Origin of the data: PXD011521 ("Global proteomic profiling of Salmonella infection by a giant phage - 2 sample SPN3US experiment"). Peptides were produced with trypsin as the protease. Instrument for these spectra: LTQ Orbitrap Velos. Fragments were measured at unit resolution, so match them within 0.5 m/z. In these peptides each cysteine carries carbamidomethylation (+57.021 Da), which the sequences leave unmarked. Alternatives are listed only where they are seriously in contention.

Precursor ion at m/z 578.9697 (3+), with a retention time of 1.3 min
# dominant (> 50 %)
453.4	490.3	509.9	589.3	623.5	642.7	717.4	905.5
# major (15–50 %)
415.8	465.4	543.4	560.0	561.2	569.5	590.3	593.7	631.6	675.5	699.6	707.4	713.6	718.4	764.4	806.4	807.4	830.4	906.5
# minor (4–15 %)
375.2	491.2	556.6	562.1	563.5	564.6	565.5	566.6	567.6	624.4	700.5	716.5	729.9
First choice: KGDEIAAVVLQVDAER plus a sodium ion in place of a proton (+21.982 Da), site not determined (prob. 0.90)
Observed mass: 1733.887 Da
Interpreted peaks: 375.2 is y3+, 490.3 is y4+, 589.3 is y5+, 717.4 is y6+, 830.4 is y7+, 415.8 is y7++, 465.4 is y8++, 642.7 is y12++, 806.4 is b8+, 905.5 is b9+, 453.4 is b9++, 509.9 is b10++, 623.5 is b12++, 716.5 is b14++, 491.2 is y4+ iso1, 590.3 is y5+ iso1, 718.4 is y6+ iso1, 807.4 is b8+ iso1, 906.5 is b9+ iso1